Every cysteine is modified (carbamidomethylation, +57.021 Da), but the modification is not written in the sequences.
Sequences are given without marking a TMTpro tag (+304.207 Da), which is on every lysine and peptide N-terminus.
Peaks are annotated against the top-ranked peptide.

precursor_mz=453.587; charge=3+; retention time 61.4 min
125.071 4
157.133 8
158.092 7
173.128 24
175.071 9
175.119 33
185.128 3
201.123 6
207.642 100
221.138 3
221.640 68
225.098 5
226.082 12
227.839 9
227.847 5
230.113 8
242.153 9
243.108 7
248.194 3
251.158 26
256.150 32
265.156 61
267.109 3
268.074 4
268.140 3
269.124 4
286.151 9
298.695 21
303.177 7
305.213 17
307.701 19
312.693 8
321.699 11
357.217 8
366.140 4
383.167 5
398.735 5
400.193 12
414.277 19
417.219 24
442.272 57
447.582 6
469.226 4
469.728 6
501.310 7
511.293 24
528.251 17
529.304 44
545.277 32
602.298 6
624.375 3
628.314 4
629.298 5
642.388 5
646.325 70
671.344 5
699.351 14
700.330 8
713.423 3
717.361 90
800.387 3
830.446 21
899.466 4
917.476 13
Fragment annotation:
y1 +R 175.119
y2 +Q 303.177
y3 +N 417.219
y4 +Q 545.277
y5 +T 646.325
y6 +A 717.361
y7 +L 830.446
y8 +S 917.476
b1 +H 442.272
b1^2+ 221.640
b2 +S 529.304
b2^2+ 265.156
b3 +L 642.388
b3^2+ 321.699
b4 +A 713.423
b4^2+ 357.217
y1-NH3 158.092
y2-NH3 286.151
y3-NH3 400.193
y4-NH3 528.251
y5-H2O 628.314
y5-NH3 629.298
y6-H2O 699.351
y6-NH3 700.330
y8-H2O 899.466
b2-H2O 511.293
b2-H2O^2+ 256.150
b3-H2O 624.375
b3-H2O^2+ 312.693
b5-H2O^2+ 398.735
a1 414.277
a2 501.310
p-H2O^3+ 447.582
int. LA-CO 157.133
int. SL-CO 173.128
int. LA 185.128
int. SL 201.123
int. TQ 230.113
int. QN 243.108
cleaved tag 305.213
Likeliest peptide: HSLATQNQR
Match confidence: 0.99
Alternatives: none
Molecular formula: C50[13C]7H96N18[15N]2O18
Intensity explained: 75%
Neutral mass: 1357.739 Da

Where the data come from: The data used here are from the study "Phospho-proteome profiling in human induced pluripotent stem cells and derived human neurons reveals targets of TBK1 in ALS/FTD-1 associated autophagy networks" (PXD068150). The origin of the sample is Homo sapiens. Experimental condition: method: TMTpro 18-plex, Orbitrap HCD MS2. Digestion of the proteins employed trypsin. The experiment used HCD for fragmentation.